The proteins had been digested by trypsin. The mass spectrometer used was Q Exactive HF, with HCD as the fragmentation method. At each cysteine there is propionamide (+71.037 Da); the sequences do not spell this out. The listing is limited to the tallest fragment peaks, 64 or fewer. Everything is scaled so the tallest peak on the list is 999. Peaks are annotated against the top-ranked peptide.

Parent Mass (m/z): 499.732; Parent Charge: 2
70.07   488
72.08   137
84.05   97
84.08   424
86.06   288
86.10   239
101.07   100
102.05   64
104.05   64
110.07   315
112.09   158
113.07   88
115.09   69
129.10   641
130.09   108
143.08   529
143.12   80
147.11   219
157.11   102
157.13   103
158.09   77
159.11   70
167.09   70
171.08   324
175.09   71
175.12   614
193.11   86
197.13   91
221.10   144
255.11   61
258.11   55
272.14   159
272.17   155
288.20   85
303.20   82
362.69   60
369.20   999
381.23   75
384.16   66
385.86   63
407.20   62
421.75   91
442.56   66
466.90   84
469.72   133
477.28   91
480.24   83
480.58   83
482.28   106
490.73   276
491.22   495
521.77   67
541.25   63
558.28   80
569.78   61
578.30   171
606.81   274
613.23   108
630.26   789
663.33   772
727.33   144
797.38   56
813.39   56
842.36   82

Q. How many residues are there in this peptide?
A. Number of residues: 8.

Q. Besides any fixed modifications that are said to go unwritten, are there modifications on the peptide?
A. Modifications to report: none.

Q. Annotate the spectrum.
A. 175.12 -> y1 | 369.20 -> y3 | 541.25 -> y5 | 727.33 -> y6 | 842.36 -> y7 | 272.14 -> b2 | 630.26 -> b5 | 384.16 -> b6 2+ | 157.11 -> y1-H2O | 158.09 -> y1-NH3 | 255.11 -> b2-NH3 | 613.23 -> b5-NH3 | 490.73 -> parent-H2O 2+ | 491.22 -> parent-NH3 2+ | 110.07 -> imm H | 112.09 -> imm R-NH3

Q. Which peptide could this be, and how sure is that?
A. RDWGDHGR, firm, 99%